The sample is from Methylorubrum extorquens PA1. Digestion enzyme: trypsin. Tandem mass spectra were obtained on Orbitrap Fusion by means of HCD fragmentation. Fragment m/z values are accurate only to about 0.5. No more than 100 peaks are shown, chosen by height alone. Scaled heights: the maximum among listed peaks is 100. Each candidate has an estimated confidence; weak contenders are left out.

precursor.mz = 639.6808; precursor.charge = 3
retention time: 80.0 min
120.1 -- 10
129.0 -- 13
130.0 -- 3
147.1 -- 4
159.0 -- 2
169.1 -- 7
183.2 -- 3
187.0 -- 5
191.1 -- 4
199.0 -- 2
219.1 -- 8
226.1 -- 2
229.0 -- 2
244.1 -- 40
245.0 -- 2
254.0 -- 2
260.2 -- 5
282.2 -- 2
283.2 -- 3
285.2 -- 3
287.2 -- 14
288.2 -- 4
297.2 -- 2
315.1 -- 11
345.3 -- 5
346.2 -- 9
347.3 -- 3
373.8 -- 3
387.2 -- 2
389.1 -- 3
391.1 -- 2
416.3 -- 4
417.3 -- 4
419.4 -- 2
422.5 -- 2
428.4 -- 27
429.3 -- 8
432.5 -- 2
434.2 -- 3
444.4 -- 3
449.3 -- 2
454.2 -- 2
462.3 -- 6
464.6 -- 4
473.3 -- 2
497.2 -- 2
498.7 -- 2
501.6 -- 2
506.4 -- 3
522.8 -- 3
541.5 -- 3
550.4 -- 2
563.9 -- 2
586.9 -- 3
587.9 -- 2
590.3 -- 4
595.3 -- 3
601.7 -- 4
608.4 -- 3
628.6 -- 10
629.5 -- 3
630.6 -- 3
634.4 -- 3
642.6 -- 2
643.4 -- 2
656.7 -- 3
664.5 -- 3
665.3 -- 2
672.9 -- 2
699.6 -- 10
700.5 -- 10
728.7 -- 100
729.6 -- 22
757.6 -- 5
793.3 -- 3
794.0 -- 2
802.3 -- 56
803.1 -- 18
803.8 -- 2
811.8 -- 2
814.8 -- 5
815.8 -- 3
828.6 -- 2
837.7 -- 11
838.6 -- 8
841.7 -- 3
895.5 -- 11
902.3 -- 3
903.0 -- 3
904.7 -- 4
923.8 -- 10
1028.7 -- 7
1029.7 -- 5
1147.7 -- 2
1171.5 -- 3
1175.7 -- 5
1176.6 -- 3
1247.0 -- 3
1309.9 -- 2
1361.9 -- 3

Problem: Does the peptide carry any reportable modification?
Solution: The answer is no.

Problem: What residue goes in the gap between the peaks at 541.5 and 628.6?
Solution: The distance between the peaks is 87.1, which fits the residue mass of serine (S), 87.0.

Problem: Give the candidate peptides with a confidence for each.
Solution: AGDAFGARPLFDASLPALK
How sure: 0.99
Not ruled out: n/a

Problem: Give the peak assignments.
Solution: 147.1 y1, 260.2 y2, 428.4 y4, 541.5 y5, 628.6 y6, 699.6 y7, 664.5 y12++, 728.7 y14++, 802.3 y15++, 837.7 y16++, 923.8 y18++, 129.0 b2, 244.1 b3, 315.1 b4, 462.3 b5, 590.3 b7, 297.2 b4-H2O, 287.2 a4, 120.1 immonium F, 429.3 y4 isotope, 629.5 y6 isotope

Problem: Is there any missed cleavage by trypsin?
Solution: None were missed.

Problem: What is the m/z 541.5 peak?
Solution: The ion at m/z 541.5 is y5, corresponding to the last 5 residues (LPALK), charge 1+.

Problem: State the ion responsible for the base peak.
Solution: m/z 728.7 is due to y14++, that is, the last 14 residues (GARPLFDASLPALK), charge 2+.

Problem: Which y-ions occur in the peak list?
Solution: y1, y2, y4, y5, y6, y7, y12, y14, y15, y16 and y18.